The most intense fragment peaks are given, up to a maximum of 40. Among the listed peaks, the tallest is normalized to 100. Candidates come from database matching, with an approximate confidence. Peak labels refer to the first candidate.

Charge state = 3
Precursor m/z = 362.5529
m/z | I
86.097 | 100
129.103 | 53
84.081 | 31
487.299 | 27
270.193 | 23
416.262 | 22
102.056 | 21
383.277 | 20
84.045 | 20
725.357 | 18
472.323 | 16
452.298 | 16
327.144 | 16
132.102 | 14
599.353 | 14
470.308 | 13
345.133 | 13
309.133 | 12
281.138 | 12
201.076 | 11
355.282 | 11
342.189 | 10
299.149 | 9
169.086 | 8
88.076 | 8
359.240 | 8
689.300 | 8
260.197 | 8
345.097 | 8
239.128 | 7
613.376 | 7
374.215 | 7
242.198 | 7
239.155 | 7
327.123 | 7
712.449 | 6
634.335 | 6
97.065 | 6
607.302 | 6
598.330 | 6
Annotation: {"132.102": "y1", "416.262": "y3", "487.299": "y4", "270.193": "b2", "383.277": "b3", "470.308": "b4", "599.353": "b5", "598.330": "y5-H2O", "452.298": "b4-H2O", "242.198": "a2", "355.282": "a3", "84.045": "imm E-H2O", "86.097": "imm L/I", "102.056": "imm E"}
Potential peptides:
  RLLSEAQRI (prob. 0.99)
Modified residues: none
Elemental formula: C46H84N16O14
Mass error: +1.5 ppm
Protein: Dipeptidyl peptidase 2 (DPP7, Q9UHL4)
Protein positions: 295-303
Species: Homo sapiens
Stretches of unproven order: R1-L2, Q7-R8

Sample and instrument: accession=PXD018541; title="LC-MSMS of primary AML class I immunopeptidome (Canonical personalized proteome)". The biological source of the sample is Homo sapiens. Sample conditions: material: leukemic blasts; clinical group: acute myeloid leukemia; extract: MHC class I peptides. Protease: none. For these measurements the instrument was Q Exactive HF.